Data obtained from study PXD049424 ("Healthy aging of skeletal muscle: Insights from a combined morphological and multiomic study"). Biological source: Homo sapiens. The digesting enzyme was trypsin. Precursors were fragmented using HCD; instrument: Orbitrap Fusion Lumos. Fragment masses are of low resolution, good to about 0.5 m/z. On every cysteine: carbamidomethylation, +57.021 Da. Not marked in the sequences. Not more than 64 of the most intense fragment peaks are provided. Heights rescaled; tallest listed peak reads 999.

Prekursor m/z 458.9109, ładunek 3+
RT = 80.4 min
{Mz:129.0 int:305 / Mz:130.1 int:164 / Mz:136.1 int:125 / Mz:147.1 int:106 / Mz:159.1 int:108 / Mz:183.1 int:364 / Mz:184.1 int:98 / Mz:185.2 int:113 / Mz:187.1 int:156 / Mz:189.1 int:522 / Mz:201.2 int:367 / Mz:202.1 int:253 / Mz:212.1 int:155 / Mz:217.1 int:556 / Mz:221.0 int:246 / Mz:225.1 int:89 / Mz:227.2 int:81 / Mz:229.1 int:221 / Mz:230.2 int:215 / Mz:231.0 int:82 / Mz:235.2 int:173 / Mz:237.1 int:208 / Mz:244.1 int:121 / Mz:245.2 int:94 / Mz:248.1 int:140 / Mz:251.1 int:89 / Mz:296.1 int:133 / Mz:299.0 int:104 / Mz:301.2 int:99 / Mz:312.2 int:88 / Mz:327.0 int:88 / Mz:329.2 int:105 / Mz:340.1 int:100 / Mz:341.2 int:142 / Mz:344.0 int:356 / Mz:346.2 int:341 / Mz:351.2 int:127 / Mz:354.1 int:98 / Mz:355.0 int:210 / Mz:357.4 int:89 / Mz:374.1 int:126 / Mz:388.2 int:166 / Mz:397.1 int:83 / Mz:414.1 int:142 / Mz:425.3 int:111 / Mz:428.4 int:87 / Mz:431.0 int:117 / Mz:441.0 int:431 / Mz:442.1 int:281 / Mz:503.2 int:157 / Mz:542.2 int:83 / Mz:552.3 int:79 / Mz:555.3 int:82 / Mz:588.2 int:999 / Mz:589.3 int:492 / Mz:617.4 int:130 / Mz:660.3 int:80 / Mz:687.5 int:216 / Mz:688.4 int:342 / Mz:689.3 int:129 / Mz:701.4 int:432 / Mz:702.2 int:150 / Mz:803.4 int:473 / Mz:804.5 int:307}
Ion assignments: b_2 +VT (201.2); b_2-H2O (183.1); y_5 or y_12(2+) (588.2)
Interpretation: VTAAAMAGNKSTPR (0.60)
Measured neutral mass: 1373.711 Da